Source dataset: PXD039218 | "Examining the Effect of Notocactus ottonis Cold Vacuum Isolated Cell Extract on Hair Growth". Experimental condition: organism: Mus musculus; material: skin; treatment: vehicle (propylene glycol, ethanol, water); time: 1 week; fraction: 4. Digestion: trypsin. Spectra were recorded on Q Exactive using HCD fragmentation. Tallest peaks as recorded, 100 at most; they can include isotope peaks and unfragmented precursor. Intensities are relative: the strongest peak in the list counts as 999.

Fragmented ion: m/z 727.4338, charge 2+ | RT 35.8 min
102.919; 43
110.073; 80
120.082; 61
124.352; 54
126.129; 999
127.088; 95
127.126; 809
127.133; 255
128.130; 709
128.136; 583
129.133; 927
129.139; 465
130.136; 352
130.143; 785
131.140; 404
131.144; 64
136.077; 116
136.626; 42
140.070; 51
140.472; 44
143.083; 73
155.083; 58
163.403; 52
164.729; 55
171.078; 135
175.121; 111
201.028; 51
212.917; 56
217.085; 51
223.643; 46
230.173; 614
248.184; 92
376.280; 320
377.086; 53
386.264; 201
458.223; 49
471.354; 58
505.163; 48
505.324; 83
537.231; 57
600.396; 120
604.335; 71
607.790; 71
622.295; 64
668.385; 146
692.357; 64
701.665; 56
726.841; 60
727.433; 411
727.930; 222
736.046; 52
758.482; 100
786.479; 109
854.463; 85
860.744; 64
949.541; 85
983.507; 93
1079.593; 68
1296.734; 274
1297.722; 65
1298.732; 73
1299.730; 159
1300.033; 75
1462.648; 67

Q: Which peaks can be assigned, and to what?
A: reporter ion (126.129); reporter ion (127.126); reporter ion (127.133); reporter ion (128.130); reporter ion (128.136); reporter ion (129.133); reporter ion (129.139); reporter ion (130.136); reporter ion (130.143); reporter ion (131.140); reporter ion (131.144); immonium Y (136.077); cleaved tag (230.173); y(1) (376.280); b(2) (471.354); y(2) (505.324); b(3) (600.396); y(3) (668.385); precursor 2+ (727.433); precursor 2+ M+1 (727.930); a(4) (758.482); b(4) (786.479); y(4) (854.463); b(5) (949.541); y(5) (983.507)

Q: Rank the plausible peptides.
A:
* IK[TMT6plex]EWYEK[TMT6plex], 0.98

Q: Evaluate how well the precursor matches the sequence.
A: Computed m/z 727.4264, giving +10.2 ppm error.

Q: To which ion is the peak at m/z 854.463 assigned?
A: m/z 854.463 is identified as y(4), representing the last 4 residues (WYEK), charge 1+.